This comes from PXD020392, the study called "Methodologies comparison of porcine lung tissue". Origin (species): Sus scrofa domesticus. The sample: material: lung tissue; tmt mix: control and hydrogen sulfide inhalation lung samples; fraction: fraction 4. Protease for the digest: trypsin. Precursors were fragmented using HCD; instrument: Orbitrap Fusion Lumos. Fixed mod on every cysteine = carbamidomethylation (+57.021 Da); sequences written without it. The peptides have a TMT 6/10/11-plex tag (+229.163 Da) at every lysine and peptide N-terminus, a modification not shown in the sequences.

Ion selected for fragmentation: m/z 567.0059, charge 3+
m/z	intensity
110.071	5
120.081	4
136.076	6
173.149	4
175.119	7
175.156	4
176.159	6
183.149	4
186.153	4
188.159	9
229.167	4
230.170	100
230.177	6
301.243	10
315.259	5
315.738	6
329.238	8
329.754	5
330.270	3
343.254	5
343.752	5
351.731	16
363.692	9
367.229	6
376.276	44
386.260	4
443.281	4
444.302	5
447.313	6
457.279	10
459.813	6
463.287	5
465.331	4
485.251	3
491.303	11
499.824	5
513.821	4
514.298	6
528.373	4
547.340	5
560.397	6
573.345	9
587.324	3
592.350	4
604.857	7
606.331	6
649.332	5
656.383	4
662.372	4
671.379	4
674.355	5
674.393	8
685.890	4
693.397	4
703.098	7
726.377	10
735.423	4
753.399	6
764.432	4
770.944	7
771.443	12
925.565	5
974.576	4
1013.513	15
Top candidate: VKPYFDDK - 99%
PTMs: only the fixed ones
Specificity: one end was not made by the enzyme
Order not fixed by the main ion series: P3-Y4
Marked peaks: 120.081 (imm(F)), 136.076 (imm(Y)), 230.170 (whole tag), 301.243 (a1), 329.238 (b1), 343.752 (b2²⁺), 376.276 (y1), 491.303 (y2), 547.340 (b5²⁺), 604.857 (b6²⁺), 606.331 (y3), 662.372 (b7²⁺), 685.890 (y7²⁺), 753.399 (y4), 1013.513 (y6)